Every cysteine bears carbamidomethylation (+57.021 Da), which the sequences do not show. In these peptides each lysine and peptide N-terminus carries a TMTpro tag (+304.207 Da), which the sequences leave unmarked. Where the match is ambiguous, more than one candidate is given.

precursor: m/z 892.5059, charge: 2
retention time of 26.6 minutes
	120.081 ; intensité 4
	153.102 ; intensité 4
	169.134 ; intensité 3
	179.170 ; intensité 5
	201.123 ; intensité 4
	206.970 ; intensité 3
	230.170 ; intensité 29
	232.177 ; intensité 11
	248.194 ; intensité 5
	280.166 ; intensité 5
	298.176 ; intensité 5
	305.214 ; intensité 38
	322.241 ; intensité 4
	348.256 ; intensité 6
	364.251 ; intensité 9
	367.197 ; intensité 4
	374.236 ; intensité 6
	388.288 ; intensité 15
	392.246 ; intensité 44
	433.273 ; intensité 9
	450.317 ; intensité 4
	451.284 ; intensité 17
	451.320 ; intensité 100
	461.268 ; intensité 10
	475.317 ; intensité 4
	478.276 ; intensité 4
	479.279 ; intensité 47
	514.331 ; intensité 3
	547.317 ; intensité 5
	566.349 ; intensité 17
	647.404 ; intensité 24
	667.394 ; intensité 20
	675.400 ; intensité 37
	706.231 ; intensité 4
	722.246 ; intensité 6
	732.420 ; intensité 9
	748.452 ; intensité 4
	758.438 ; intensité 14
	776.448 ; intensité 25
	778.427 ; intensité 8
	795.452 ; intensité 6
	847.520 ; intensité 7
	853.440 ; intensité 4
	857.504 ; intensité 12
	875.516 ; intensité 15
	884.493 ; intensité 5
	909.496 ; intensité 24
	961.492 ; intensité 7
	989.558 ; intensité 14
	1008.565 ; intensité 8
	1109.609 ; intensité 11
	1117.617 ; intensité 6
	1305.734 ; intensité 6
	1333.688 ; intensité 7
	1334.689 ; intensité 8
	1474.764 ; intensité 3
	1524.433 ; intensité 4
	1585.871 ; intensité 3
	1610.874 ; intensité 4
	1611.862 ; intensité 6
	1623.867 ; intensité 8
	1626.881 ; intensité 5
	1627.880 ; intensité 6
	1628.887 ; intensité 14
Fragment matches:
mz,ion
201.123,internal VT
280.166,internal PVT-H2O
298.176,internal PVT
305.214,tag ion
364.251,a1
392.246,b1
451.284,a2
451.320,y1
461.268,b2-H2O
479.279,b2
566.349,y2
647.404,a4
667.394,y3
675.400,b4
748.452,a5
758.438,b5-H2O
776.448,b5
778.427,y4-NH3
795.452,y4
847.520,a6
857.504,b6-H2O
875.516,b6
909.496,y5
989.558,b7
1008.565,y6
1109.609,y7
1117.617,b8
1305.734,y9
1333.688,b10
1334.689,b10 M+1
Proposed peptide: SSPVTVNQTDK
Conf.: almost certain, 99%
Also possible: nothing close
Mods: only the fixed ones
Monoisotopic mass: 1782.9973 Da
Matched intensity: 72%
Bond coverage: 9 of 10
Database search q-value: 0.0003
From protein: Neuron navigator 3 (Nav3, A0A8I6ANV3)
Residues: 1189-1199
Species: Rattus norvegicus
Order not shown by the fragments: P3-V4

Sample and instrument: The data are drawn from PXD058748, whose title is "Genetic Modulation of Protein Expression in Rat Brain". Species of origin: Rattus norvegicus. The sample: material: whole brain. Digestion enzyme: trypsin. Spectra were recorded on Orbitrap Fusion using HCD fragmentation.